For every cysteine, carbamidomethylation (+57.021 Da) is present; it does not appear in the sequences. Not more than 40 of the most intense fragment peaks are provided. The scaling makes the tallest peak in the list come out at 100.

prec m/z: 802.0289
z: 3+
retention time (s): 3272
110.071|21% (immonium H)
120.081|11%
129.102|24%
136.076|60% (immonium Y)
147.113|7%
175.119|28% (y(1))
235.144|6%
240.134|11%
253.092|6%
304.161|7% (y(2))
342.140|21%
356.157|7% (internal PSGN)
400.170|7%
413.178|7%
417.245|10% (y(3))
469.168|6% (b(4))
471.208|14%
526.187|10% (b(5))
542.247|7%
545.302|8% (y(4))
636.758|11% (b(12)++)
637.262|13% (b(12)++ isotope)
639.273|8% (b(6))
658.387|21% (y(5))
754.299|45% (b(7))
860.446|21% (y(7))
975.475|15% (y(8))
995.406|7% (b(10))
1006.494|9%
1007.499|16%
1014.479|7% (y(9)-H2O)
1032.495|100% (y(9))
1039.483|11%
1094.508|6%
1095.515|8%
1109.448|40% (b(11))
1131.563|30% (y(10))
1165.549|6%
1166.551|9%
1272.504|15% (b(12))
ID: SDEHGIDPSGNYVGDSDLQLER as its M+1 isotope - 0.90
Elemental formula: C99H151N29O41
Monoisotopic mass: 2402.0622 Da
Bond coverage: 15 of 21
Source protein: Tubulin beta-3 chain (TUBB3, Q13509)
Protein positions: 25-46
Species: Homo sapiens
Precursor neutral mass: 2403.065 Da (M+1 peak)
Order not shown by the fragments: S1-H4, P8-G10, S16-D17

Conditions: The sample was obtained from Homo sapiens. Sample details: clinical group: histologically normal; time: adult; material: frontal cortex; extract: basic reversed-phase peptide fractionation; method: basic reversed-phase fractionation, LTQ Orbitrap Elite; fraction: 08. The fragmentation method was HCD.